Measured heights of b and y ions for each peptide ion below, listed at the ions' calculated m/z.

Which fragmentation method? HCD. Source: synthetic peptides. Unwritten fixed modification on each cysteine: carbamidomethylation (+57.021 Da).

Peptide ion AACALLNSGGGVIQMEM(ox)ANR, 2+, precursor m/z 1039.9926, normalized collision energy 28
m/z 175.119, Int. 11 <y1>
m/z 289.162, Int. 14 <y2>
m/z 303.112, Int. 36 <b3>
m/z 360.199, Int. 14 <y3>
m/z 374.149, Int. 64 <b4>
m/z 487.233, Int. 100 <b5>
m/z 507.234, Int. 25 <y4>
m/z 600.317, Int. 64 <b6>
m/z 636.277, Int. 29 <y5>
m/z 714.360, Int. 11 <b7>
m/z 767.317, Int. 43 <y6>
m/z 801.392, Int. 25 <b8>
m/z 853.422, Int. 7 <y16^2>
m/z 895.376, Int. 79 <y7>
m/z 968.956, Int. 7 <y18^2>
m/z 972.457, Int. 7 <b11>
m/z 1008.460, Int. 71 <y8>
m/z 1071.525, Int. 14 <b12>
m/z 1107.529, Int. 11 <y9>
m/z 1164.550, Int. 25 <y10>
m/z 1184.609, Int. 11 <b13>
m/z 1221.571, Int. 29 <y11>
m/z 1278.593, Int. 71 <y12>
m/z 1365.625, Int. 64 <y13>
m/z 1479.668, Int. 82 <y14>
m/z 1592.752, Int. 32 <y15>

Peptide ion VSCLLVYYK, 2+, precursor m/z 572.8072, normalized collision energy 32
m/z 147.113, Int. 28 <y1>
m/z 187.108, Int. 41 <b2>
m/z 310.176, Int. 54 <y2>
m/z 347.138, Int. 13 <b3>
m/z 460.222, Int. 9 <b4>
m/z 473.239, Int. 85 <y3>
m/z 479.757, Int. 17 <y7^2>
m/z 523.273, Int. 4 <y8^2>
m/z 572.308, Int. 66 <y4>
m/z 573.307, Int. 29 <b5>
m/z 672.375, Int. 2 <b6>
m/z 685.392, Int. 89 <y5>
m/z 798.476, Int. 75 <y6>
m/z 835.438, Int. 1 <b7>
m/z 958.507, Int. 72 <y7>
m/z 1045.539, Int. 100 <y8>

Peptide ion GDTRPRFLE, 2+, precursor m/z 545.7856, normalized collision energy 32
m/z 148.060, Int. 3 <y1>
m/z 261.145, Int. 1 <y2>
m/z 342.183, Int. 2 <b6^2>
m/z 430.204, Int. 1 <b4>
m/z 459.761, Int. 100 <y7^2>
m/z 472.259, Int. 3 <b8^2>
m/z 661.367, Int. 12 <y5>

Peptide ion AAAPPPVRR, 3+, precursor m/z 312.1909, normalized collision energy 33
m/z 143.081, Int. 45 <b2>
m/z 175.119, Int. 53 <y1>
m/z 264.174, Int. 33 <y4^2>
m/z 312.701, Int. 100 <y5^2>
m/z 361.227, Int. 35 <y6^2>
m/z 396.746, Int. 8 <y7^2>
m/z 430.288, Int. 3 <y3>
m/z 527.341, Int. 48 <y4>
m/z 624.394, Int. 46 <y5>
m/z 721.447, Int. 3 <y6>

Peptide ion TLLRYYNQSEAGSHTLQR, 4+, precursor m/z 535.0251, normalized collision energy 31
m/z 175.119, Int. 18 <y1>
m/z 215.139, Int. 42 <b2>
m/z 242.666, Int. 1 <b4^2>
m/z 303.178, Int. 11 <y2>
m/z 327.688, Int. 25 <y5^2>
m/z 371.204, Int. 7 <y6^2>
m/z 399.714, Int. 33 <y7^2>
m/z 416.262, Int. 21 <y3>
m/z 435.233, Int. 66 <y8^2>
m/z 462.751, Int. 6 <b7^2>
m/z 484.324, Int. 11 <b4>
m/z 499.754, Int. 23 <y9^2>
m/z 517.309, Int. 37 <y4>
m/z 526.780, Int. 11 <b8^2>
m/z 543.270, Int. 58 <y10^2>
m/z 603.959, Int. 11 <y15^3>
m/z 607.300, Int. 5 <y11^2>
m/z 641.654, Int. 100 <y16^3>
m/z 647.388, Int. 11 <b5>
m/z 654.368, Int. 27 <y5>
m/z 664.321, Int. 2 <y12^2>
m/z 679.348, Int. 12 <y17^3>
m/z 741.400, Int. 14 <y6>
m/z 745.853, Int. 6 <y13^2>
m/z 798.422, Int. 39 <y7>
m/z 810.451, Int. 22 <b6>
m/z 869.459, Int. 35 <y8>
m/z 924.494, Int. 22 <b7>
m/z 998.501, Int. 10 <y9>
m/z 1085.533, Int. 8 <y10>

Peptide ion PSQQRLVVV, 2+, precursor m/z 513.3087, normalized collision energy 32
m/z 118.086, Int. 12 <y1>
m/z 185.092, Int. 17 <b2>
m/z 217.155, Int. 27 <y2>
m/z 299.159, Int. 28 <b5^2>
m/z 313.151, Int. 3 <b3>
m/z 355.701, Int. 100 <b6^2>
m/z 405.235, Int. 98 <b7^2>
m/z 441.209, Int. 2 <b4>
m/z 454.769, Int. 26 <b8^2>
m/z 585.408, Int. 8 <y5>
m/z 597.310, Int. 12 <b5>
m/z 710.394, Int. 29 <b6>
m/z 713.467, Int. 18 <y6>
m/z 809.463, Int. 67 <b7>
m/z 841.525, Int. 37 <y7>
m/z 908.531, Int. 16 <b8>
m/z 928.557, Int. 89 <y8>

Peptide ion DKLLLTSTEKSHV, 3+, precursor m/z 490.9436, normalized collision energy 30
m/z 118.086, Int. 17 <y1>
m/z 235.640, Int. 3 <y4^2>
m/z 244.129, Int. 49 <b2>
m/z 255.145, Int. 19 <y2>
m/z 300.161, Int. 3 <y5^2>
m/z 342.177, Int. 22 <y3>
m/z 342.718, Int. 4 <b6^2>
m/z 350.685, Int. 18 <y6^2>
m/z 357.213, Int. 41 <b3>
m/z 394.201, Int. 26 <y7^2>
m/z 444.725, Int. 47 <y8^2>
m/z 470.297, Int. 40 <b4>
m/z 501.267, Int. 67 <y9^2>
m/z 557.809, Int. 96 <y10^2>
m/z 583.381, Int. 28 <b5>
m/z 599.315, Int. 28 <y5>
m/z 608.843, Int. 3 <b11^2>
m/z 614.351, Int. 100 <y11^2>
m/z 677.372, Int. 13 <b12^2>
m/z 678.398, Int. 5 <y12^2>
m/z 684.429, Int. 8 <b6>
m/z 700.362, Int. 30 <y6>
m/z 787.394, Int. 46 <y7>
m/z 872.509, Int. 1 <b8>
m/z 888.442, Int. 51 <y8>
m/z 1001.526, Int. 21 <y9>
m/z 1114.610, Int. 2 <y10>